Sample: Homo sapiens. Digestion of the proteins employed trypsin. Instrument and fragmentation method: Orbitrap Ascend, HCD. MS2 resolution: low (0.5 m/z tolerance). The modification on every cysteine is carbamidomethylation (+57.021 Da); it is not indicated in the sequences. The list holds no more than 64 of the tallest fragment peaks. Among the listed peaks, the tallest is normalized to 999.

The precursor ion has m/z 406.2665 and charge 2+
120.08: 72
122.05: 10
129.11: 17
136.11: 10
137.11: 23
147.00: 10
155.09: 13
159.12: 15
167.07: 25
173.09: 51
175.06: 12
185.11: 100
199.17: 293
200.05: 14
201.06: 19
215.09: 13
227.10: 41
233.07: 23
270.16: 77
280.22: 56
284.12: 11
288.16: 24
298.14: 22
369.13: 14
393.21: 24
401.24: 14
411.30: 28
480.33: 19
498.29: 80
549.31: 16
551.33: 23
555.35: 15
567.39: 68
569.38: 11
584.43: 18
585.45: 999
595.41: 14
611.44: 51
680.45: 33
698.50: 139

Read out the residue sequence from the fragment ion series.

The neutral mass of the precursor (m/z 406.2665, 2+) is 810.518 Da.

Series: y; read from: C-terminus; start: water plus a proton (19.018):
y ion 185.11: +166.09 = residues not identified by this step
y ion 298.14: +113.03 = L/I
y ion 411.30: +113.16 = L/I
y ion 498.29: +86.99 = S
y ion 585.45: +87.16 = S
y ion 698.50: +113.05 = L/I
From the final y ion to the whole peptide (MH+): 113.03 = L/I

That gives LLSSLL[166.09]; these steps do not settle the rest. L stands for leucine or isoleucine, which have the same mass.

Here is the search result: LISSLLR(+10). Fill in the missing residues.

Gap 166.09 -> R(+10) (166.109)
Its calculated mass is 810.520 Da, and the precursor gives 810.518.

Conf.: secure
Assigned peaks:
167.07  y1-18
185.11  y1
199.17  a2
227.10  b2
280.22  y2-18
298.14  y2
393.21  y3-18
411.30  y3
498.29  y4
567.39  y5-18
585.45  y5
680.45  y6-18
698.50  y6